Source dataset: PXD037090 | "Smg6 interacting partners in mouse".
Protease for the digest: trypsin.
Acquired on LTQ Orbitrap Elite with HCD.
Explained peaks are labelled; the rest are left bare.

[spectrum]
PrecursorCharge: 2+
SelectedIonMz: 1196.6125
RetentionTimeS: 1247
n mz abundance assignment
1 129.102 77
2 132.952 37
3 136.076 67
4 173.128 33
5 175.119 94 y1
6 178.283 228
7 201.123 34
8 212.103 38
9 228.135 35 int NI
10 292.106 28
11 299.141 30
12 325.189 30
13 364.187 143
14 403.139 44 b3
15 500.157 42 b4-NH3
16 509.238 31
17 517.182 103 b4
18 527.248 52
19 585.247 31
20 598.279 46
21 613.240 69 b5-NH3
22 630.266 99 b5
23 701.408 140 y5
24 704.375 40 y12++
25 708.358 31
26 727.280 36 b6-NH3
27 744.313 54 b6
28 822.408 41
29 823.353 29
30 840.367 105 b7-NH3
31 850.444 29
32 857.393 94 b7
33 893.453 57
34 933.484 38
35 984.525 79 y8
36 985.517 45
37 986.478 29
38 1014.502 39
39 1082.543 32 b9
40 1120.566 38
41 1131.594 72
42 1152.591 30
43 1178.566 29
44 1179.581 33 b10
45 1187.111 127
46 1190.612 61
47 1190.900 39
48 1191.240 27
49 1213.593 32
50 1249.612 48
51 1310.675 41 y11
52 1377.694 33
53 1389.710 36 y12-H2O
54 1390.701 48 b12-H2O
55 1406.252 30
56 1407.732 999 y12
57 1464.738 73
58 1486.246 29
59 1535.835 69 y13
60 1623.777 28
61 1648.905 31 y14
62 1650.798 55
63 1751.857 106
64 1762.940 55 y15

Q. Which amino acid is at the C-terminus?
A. That is arginine (R).

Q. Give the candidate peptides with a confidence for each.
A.
* C(cam)NQNINLKPPTQPADQLVWR: 99%

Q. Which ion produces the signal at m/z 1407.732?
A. The signal at m/z 1407.732 is annotated y12: the last 12 residues (PPTQPADQLVWR), charge 1+.

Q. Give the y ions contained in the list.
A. y1, y5, y8, y11, y12, y13, y14 and y15.

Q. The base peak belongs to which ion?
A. The annotation at m/z 1407.732 is y12, which stands for the last 12 residues (PPTQPADQLVWR), charge 1+.

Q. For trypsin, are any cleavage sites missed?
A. There are none.